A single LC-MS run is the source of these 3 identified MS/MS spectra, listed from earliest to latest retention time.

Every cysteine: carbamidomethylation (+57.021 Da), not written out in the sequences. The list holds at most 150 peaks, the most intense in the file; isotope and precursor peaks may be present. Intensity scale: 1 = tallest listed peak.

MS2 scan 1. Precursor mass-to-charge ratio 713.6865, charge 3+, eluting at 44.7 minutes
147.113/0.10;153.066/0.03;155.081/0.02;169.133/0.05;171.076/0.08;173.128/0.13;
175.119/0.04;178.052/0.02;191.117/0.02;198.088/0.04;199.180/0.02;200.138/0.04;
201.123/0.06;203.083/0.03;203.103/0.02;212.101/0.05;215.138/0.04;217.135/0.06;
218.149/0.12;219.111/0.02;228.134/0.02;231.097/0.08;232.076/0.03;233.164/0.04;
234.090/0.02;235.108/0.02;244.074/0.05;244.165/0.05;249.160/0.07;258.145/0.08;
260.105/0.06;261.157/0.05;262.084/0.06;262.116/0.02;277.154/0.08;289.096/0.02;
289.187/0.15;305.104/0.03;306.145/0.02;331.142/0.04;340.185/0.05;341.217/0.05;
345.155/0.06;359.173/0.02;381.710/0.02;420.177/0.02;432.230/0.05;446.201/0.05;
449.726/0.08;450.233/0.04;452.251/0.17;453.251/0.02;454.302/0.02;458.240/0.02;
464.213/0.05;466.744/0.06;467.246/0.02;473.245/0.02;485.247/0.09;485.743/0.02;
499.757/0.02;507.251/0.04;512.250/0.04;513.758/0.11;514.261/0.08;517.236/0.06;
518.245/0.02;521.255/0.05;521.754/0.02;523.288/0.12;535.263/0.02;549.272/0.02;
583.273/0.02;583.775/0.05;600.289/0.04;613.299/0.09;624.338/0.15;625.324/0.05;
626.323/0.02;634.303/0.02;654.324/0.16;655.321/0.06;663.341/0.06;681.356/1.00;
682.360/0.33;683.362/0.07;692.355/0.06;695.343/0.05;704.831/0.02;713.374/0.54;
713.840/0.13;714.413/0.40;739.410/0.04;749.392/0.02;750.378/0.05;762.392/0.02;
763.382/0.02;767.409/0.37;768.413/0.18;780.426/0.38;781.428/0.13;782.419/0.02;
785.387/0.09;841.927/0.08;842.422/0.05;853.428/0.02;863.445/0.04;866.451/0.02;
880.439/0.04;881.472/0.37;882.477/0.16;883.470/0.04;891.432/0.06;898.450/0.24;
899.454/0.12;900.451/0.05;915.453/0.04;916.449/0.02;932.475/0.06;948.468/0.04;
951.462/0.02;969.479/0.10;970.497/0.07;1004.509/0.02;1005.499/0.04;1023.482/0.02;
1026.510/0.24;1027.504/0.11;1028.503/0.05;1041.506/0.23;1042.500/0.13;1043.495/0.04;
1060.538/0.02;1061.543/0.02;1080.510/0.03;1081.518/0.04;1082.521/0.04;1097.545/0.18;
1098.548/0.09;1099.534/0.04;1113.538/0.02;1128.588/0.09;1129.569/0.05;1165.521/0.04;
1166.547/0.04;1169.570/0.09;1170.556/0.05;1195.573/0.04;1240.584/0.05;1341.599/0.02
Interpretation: KNFTYLMAGACTVGTAYAAK with an M+1 precursor
Assignment confidence: near certain
Not ruled out: none found
Modified residues: only the fixed ones; Matched intensity: 62%; Bonds covered: 15 of 19; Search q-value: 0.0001; Species: Psylliodes chrysocephalus; Neutral mass: 2138.038 Da (M+1 peak)
Peaks accounted for:
y7 681.356
y8 780.426
b6 767.409
y9 881.472
y7 M+1 682.360
b7 898.450
b9 1026.510
y10 1041.506
b6 M+1 768.413
b10 1097.545
y4 452.251
y9 M+1 882.477
b5 654.324
y3 289.187
y6 624.338
y8 M+1 781.428
y10 M+1 1042.500
y2 218.149
y5 523.288
b7 M+1 899.454
b9 M+1 1027.504
b9^2+ 513.758
b8 969.479
y1 147.113
y12 1169.570
b10 M+1 1098.548
b8^2+ 485.247
int(TVG) 258.145
int(YL) 277.154
b9^2+ M+1 514.261
b7^2+ 449.726
int(YL-28) 249.160
y7 M+2 683.362
y7-18 663.341
int(MAG) 260.105
y2-17 201.123
int(CT) 262.084
y10^2+ 521.255
b6-17 750.378
b9 M+2 1028.503
y9-18^2+ 432.230
int(CT-18) 244.074
b7 M+2 900.451
b10-17 M+2 1082.521
b10-17 M+1 1081.518
y2-18 200.138
y10 M+2 1043.495
b7-18 880.439
y10-18^2+ 512.250
a6 739.410
int(MAGA) 331.142
int(AC) 232.076
int(MA) 203.083
b10-17 1080.510
int(AY) 235.108
b10^2+ 549.272
int(CT-28) 234.090
y8-18^2+ 381.710
b6-18 749.392
int(AYA) 306.145
y10^2+ M+1 521.754
y4 M+1 453.251
b12-17 1341.599
int(GAC) 289.096
int(NF) 262.116

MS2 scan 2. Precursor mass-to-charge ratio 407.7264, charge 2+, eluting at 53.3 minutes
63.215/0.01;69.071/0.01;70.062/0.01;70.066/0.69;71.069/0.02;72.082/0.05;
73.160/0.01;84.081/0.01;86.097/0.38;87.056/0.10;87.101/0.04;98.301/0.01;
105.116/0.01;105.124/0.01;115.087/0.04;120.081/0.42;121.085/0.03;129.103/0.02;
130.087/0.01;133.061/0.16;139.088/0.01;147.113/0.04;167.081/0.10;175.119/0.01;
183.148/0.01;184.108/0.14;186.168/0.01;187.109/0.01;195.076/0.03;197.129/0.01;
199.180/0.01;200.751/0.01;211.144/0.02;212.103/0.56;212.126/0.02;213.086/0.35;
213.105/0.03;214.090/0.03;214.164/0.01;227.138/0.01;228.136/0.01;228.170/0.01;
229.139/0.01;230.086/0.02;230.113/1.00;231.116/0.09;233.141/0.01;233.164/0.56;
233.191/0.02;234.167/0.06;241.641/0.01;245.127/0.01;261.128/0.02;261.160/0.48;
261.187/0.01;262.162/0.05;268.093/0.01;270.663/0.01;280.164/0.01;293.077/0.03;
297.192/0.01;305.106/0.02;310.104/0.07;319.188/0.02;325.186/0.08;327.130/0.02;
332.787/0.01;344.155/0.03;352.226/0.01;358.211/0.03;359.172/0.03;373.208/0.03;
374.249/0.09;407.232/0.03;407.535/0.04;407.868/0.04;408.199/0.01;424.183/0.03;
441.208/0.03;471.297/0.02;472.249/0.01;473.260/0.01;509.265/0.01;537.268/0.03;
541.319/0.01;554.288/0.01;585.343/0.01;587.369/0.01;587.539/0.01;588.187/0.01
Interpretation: FILPNPN
Assignment confidence: very likely
Not ruled out: none found
Modified residues: none; Matched intensity: 81%; Bonds covered: 5 of 6; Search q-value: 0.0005; Species: Psylliodes chrysocephalus; Neutral mass: 813.438 Da
Peaks accounted for:
y2 230.113
Imm-P 70.066
a2 233.164
y2-18 212.103
b2 261.160
Imm-F 120.081
Imm-L/I 86.097
y2-17 213.086
y1 133.061
Imm-N 87.056
b3 374.249
y2 M+1 231.116
int(LPN) 325.186
a2 M+1 234.167
b2 M+1 262.162
Imm-L/I M+1 87.101
y5-17 537.268
y2-18 M+1 213.105
y4-17 424.183
Imm-F M+1 121.085
y2-17 M+1 214.090
y3 344.155
y4 441.208
b4 471.297
y3-17 327.130
Imm-P M+1 71.069
int(LP) 211.144
b5 585.343
y5 554.288
int(LP-28) 183.148

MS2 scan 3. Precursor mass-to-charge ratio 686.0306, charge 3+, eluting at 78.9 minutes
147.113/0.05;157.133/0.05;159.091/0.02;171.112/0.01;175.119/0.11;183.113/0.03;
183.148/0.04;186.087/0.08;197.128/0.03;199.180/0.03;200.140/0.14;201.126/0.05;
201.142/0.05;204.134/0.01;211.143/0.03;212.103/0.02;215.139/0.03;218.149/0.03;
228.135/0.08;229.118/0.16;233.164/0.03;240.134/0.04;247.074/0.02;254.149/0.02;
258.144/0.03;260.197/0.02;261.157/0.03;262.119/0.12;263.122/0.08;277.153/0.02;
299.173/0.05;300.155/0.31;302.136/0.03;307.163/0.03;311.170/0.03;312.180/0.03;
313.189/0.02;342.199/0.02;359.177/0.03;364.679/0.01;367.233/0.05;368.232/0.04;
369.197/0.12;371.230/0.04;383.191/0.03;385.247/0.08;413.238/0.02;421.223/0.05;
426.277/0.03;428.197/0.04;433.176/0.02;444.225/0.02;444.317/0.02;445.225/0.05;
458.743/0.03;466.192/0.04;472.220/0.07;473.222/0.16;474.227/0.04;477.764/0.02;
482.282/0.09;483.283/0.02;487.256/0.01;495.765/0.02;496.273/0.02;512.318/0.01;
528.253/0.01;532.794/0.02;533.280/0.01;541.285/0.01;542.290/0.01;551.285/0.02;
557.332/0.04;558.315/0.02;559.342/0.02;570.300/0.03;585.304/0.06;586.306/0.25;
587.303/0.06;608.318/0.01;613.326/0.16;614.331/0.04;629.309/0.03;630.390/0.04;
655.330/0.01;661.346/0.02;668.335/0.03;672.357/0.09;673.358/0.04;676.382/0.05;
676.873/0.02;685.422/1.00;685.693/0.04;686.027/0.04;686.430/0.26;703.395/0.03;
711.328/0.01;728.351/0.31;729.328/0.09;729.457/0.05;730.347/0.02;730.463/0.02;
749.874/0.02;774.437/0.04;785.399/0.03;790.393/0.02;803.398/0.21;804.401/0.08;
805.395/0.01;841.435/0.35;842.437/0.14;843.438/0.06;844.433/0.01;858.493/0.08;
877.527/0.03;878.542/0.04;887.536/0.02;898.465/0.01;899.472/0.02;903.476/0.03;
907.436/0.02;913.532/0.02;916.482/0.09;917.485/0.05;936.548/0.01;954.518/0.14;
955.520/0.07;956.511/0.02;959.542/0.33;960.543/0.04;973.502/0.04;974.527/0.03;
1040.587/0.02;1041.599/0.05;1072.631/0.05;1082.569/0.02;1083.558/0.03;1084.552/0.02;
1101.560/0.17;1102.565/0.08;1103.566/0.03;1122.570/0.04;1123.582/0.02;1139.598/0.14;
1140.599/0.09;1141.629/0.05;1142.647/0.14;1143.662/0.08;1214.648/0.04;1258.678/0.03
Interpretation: KEISVDMIGQILDMLGHR with an M+1 precursor
Assignment confidence: near certain
Not ruled out: none found
Modified residues: none; Matched intensity: 38%; Bonds covered: 15 of 17; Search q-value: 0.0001; Species: Psylliodes chrysocephalus; Neutral mass: 2055.070 Da (M+1 peak)
Peaks accounted for:
y7 841.435
y6 728.351
b7 803.398
b10 1101.560
y5 613.326
y7 M+1 842.437
y10 1139.598
y8 954.518
y3 369.197
y1 175.119
b8 916.482
b6 672.357
y10 M+1 1140.599
y4 482.282
b10 M+1 1102.565
b7 M+1 804.401
y8 M+1 955.520
y7 M+2 843.438
b8 M+1 917.485
int(IGQ) 299.173
y7^2+ 421.223
b9 973.502
b2-18 240.134
y5 M+1 614.331
b3 371.230
b11 1214.648
b6 M+1 673.358
b5 557.332
parent^3+ M+1 686.027
y10-17 1122.570
parent^3+ 685.693
b10 M+2 1103.566
y10^2+ 570.300
y5^2+ 307.163
b8^2+ 458.743
b2 258.144
int(SVD) 302.136
y2 312.180
b10-18 1083.558
b10^2+ 551.285
y4 M+1 483.283
b10-18 M+1 1084.552
y9 1082.569
y8^2+ 477.764
y13^2+ 749.874
y10-17 M+1 1123.582
y16^2+ 899.472
int(SVDM) 433.176
y9-18^2+ 532.794
b8-18 898.465
y9-17^2+ 533.280
b9^2+ 487.256
b6-17 655.330
y6-17 711.328
y6^2+ 364.679

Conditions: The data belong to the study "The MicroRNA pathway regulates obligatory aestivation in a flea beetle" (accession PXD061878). Organism(s): Psylliodes chrysocephalus. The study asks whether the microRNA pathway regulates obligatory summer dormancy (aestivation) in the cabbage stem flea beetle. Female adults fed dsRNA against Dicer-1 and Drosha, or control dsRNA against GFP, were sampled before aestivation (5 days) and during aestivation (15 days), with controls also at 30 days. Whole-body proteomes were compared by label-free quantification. Digest: trypsin. These are HCD spectra acquired on Q Exactive.